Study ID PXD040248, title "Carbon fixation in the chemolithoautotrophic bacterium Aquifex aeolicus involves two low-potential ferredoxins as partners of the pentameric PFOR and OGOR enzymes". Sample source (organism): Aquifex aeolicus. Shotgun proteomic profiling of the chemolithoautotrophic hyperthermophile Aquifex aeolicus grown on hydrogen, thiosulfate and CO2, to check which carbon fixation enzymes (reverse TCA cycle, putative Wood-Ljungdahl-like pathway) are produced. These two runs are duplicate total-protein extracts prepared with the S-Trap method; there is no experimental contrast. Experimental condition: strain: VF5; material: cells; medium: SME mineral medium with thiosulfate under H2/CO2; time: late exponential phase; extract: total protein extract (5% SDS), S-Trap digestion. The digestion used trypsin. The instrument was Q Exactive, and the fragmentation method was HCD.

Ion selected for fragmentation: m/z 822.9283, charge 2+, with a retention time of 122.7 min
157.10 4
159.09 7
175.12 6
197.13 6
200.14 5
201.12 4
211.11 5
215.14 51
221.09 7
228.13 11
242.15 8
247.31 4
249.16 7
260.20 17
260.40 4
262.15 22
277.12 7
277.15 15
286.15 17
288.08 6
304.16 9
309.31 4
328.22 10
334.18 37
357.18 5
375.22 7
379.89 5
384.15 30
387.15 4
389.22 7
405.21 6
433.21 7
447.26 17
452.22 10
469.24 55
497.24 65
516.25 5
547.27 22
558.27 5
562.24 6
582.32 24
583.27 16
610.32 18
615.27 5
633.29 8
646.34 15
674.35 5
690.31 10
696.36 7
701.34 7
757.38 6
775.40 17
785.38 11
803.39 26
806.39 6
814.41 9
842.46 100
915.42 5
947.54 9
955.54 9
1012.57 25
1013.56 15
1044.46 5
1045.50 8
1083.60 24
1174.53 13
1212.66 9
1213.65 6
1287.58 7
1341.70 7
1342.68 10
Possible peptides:
* (fo)-KFEEAGIPVVGDDIK (90%)
Formula: C74H117N17O25; Calculated monoisotopic mass: 1643.8407 Da; Observed mass: 1643.842 Da; Residues the ladder does not order: P8-V9, G11-D12, I14-K15
Fragment annotation: 157.10: b1 | 242.15: int AGI | 260.20: y2 | 286.15: b2-H2O | 288.08: int GDD | 304.16: b2 | 375.22: y3 | 405.21: a3 | 433.21: b3 | 547.27: y5 | 562.24: b4 | 583.27: int PVVGDD | 615.27: b5-H2O | 633.29: b5 | 646.34: y6 | 690.31: b6 | 775.40: a7 | 785.38: b7-H2O | 803.39: b7 | 814.41: precursor-NH3^2 | 842.46: y8 | 955.54: y9 | 1012.57: y10 | 1083.60: y11